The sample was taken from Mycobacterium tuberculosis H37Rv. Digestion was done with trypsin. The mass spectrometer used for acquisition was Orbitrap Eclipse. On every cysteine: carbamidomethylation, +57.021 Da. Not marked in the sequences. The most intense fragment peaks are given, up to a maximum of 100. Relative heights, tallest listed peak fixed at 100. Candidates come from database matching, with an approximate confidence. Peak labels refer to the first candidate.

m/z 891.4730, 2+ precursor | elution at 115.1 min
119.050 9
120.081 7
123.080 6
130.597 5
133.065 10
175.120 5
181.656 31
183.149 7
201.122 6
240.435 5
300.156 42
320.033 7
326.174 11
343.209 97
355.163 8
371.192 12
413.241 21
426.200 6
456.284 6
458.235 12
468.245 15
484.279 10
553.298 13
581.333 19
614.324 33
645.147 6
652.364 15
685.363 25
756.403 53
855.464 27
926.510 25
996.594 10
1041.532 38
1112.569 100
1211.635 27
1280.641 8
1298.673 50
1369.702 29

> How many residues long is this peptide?
Peptide length = 19 residues.

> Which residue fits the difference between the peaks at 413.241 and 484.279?
Spacing 71.038 -> alanine (A), residue mass 71.037.

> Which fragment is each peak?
{"175.120": "y1 +R", "343.209": "y3 +PA", "458.235": "y4 +D", "614.324": "y6 +GV", "685.363": "y7 +A", "756.403": "y8 +A", "855.464": "y9 +V", "926.510": "y10 +A", "1041.532": "y11 +D", "1112.569": "y12 +A", "1211.635": "y13 +V", "1298.673": "y14 +S", "1369.702": "y15 +A", "300.156": "b3 +ADL", "413.241": "b4 +L", "484.279": "b5 +A", "1280.641": "y14-H2O", "553.298": "b6-H2O", "652.364": "b7-H2O", "456.284": "a5"}

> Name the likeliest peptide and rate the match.
1. ADLLASVADAVAAGVDPAR (near certain)

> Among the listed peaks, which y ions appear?
y1, y3, y4, y6, y7, y8, y9, y10, y11, y12, y13, y14 and y15.

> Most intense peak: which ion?
m/z 1112.569, ion y12, the last 12 residues (ADAVAAGVDPAR), charge 1+.

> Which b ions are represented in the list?
b3, b4 and b5.